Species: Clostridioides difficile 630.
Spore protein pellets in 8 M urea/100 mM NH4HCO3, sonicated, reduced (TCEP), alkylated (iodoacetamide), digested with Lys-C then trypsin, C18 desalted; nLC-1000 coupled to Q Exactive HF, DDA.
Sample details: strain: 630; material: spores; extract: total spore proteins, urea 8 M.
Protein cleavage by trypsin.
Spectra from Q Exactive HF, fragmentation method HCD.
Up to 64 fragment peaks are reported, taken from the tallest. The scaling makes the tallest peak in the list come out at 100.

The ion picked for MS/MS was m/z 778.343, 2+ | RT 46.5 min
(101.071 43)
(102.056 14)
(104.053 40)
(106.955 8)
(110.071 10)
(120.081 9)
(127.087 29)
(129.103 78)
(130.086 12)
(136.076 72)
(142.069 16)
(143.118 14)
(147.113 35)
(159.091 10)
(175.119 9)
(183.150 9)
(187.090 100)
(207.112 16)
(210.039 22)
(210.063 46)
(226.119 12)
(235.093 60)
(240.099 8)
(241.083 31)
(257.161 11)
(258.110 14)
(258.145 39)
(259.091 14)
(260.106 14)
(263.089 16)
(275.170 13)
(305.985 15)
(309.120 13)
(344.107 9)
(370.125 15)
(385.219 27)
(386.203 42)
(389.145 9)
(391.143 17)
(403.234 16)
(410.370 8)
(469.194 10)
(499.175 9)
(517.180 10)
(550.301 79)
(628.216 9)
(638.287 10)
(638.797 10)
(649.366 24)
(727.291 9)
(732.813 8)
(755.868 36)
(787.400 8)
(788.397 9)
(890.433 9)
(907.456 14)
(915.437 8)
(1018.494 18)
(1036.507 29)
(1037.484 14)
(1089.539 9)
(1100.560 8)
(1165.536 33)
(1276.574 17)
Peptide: MMQEEEEVFQQK
Reliability: 0.99
Modified residues: none | Chemical formula: C65H102N16O24S2 | Calculated monoisotopic mass: 1554.6694 Da | Intensity explained: 52% | Protein: Transcriptional regulator, GntR family (CD630_06480, Q189J4) | Residues: 98-109 | Observed mass: 1554.671 Da | Order taken from the database: none
Ion assignments:
101.07,imm Q
102.06,imm E
104.05,imm M
120.08,imm F
129.10,y1-H2O
130.09,y1-NH3
147.11,y1
235.09,a2
257.16,y2-H2O
258.15,y2-NH3
263.09,b2
275.17,y2
385.22,y3-H2O
386.20,y3-NH3
391.14,b3
403.23,y3
517.18,int. EEEE
550.30,y4
638.29,y10-H2O^2
638.80,y10-NH3^2
649.37,y5
890.43,y7-NH3
907.46,y7
1018.49,y8-H2O
1036.51,y8
1165.54,y9
1276.57,y10-NH3